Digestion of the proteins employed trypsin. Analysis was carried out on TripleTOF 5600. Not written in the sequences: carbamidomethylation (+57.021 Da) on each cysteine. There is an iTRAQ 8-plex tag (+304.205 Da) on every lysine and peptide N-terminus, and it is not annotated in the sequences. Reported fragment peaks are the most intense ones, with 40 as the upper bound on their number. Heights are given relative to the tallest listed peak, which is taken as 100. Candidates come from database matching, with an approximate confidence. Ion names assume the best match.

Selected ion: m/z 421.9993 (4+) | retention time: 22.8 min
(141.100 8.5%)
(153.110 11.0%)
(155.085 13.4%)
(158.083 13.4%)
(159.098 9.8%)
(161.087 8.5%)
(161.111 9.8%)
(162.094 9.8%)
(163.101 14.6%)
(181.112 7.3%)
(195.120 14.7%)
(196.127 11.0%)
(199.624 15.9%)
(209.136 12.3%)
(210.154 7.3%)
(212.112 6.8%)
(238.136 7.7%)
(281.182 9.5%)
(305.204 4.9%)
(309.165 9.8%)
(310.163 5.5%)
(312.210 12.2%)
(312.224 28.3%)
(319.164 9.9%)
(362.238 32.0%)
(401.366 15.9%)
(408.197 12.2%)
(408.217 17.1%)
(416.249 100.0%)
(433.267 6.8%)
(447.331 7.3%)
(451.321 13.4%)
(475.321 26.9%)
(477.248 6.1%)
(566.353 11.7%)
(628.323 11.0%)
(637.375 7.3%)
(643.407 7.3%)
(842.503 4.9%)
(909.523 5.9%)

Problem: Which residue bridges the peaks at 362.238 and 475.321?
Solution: The gap comes to 113.083. The residue that fits is leucine or isoleucine (L/I), residue mass 113.084.

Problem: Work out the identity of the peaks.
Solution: y1 +K (451.321) | y2 +D (566.353) | y3 +A (637.375) | b1 +G (362.238) | b2 +L (475.321) | b4 +PA (643.407) | a2 (447.331)

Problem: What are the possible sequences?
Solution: GLPAPGPGPADK (0.99)

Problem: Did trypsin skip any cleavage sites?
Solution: None present.